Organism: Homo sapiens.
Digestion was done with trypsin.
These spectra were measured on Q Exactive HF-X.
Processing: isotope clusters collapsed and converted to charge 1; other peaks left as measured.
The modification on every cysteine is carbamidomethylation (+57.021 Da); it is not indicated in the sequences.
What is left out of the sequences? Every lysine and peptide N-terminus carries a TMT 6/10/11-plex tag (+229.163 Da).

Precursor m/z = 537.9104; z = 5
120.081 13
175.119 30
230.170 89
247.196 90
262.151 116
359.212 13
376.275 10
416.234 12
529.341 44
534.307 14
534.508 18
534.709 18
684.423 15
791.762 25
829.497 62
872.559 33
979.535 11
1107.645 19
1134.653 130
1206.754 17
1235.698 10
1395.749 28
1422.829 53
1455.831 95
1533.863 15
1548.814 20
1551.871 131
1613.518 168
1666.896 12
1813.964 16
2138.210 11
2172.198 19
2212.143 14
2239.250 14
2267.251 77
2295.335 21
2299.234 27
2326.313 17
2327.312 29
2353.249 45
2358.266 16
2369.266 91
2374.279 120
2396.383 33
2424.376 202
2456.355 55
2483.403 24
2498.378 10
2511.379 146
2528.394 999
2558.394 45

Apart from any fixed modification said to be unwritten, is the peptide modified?
Nope.

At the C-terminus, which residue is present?
Arginine, R.

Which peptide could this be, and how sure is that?
EGVKFDESEKTKESR, 99%

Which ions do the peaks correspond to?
{"120.081": "imm(F)", "175.119": "y1", "230.170": "intact tag", "262.151": "y2", "359.212": "b1", "416.234": "b2", "534.307": "precursor-H2O 5+", "534.508": "precursor-NH3 5+", "534.709": "precursor-NH3 5+ iso1", "872.559": "b4", "1134.653": "b6", "1206.754": "y6", "1422.829": "y8", "1533.863": "y9-H2O", "1551.871": "y9", "1666.896": "y10", "1813.964": "y11", "2295.335": "b12", "2327.312": "y14", "2396.383": "a13", "2424.376": "b13"}